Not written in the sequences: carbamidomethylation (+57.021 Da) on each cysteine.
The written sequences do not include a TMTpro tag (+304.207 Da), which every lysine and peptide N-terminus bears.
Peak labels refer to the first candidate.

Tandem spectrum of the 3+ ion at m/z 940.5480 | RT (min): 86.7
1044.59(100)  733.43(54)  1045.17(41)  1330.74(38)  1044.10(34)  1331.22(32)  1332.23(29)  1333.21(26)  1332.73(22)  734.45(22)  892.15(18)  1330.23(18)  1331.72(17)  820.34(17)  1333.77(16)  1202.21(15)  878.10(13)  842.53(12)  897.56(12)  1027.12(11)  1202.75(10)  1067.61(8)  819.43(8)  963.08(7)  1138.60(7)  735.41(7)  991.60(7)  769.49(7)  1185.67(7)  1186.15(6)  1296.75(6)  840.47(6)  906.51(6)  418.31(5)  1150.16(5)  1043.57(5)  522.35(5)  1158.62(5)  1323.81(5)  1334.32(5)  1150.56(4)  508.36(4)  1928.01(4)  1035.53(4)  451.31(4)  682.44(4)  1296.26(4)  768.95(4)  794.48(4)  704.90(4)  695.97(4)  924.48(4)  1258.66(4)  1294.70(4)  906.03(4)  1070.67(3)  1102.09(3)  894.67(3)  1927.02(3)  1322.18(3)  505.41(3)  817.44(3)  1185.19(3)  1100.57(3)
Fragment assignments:
y19++: 1044.59
b4: 733.43
b4 isotope: 734.45
b13-NH3++: 820.34
b13-H2O++: 819.43
b1: 418.31
y2: 522.35
y1: 451.31
y16++: 924.48
b22++: 1185.19
Peptide call: LSLDPAAFVRPSPSAGTLGGVAK
Reliability: 0.90
Mods: only the fixed ones
Molecular formula: C115[13C]14H213N29[15N]4O36
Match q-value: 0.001

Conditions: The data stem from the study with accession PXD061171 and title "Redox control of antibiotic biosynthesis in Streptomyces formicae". The origin of the sample is Streptomyces formicae. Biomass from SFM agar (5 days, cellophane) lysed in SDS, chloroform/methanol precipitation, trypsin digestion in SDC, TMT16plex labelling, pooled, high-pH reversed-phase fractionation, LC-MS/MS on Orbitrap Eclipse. Sample details: material: whole-cell biomass; medium: SFM agar; time: 5 days growth. Protein digestion was performed with trypsin. The mass spectrometer used was Orbitrap Eclipse, with CID as the fragmentation method. MS2 resolution: low (0.5 m/z tolerance).